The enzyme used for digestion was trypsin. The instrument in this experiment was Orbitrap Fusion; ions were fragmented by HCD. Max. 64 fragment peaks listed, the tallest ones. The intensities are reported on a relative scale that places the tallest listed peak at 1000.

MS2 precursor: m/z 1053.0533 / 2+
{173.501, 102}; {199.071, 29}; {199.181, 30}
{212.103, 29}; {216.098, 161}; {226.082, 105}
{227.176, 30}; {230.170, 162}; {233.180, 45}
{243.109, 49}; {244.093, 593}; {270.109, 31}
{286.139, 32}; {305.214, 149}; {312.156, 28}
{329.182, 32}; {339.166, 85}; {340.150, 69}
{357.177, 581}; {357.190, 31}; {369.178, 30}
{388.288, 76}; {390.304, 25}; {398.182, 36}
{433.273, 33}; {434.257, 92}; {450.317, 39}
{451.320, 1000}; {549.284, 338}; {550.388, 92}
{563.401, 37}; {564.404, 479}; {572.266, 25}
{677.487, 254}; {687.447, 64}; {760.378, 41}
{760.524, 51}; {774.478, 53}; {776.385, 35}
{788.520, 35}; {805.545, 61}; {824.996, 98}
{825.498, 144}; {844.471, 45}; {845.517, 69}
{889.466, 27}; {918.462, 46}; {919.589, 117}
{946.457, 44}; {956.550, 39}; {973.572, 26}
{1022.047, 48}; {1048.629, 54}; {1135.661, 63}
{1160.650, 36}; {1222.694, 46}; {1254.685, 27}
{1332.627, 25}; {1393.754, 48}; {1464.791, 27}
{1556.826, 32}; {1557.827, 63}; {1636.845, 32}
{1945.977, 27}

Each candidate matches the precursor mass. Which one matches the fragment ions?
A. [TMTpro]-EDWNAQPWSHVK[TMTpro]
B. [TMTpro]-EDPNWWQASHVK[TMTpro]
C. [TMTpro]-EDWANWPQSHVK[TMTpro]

Selected: B, [TMTpro]-EDPNWWQASHVK[TMTpro]. Count the b and y ions that match: 7 for A, 11 for B and 7 for C.

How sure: 99%
Ions assigned: 451.32 is y1; 550.39 is y2; 687.45 is y3; 774.48 is y4; 845.52 is y5; 973.57 is y6; 1556.83 is y10; 434.26 is b1; 549.28 is b2; 760.38 is b4; 946.46 is b5; 956.55 is y6-NH3; 918.46 is a5; 398.18 is int. PNW; 305.21 is whole tag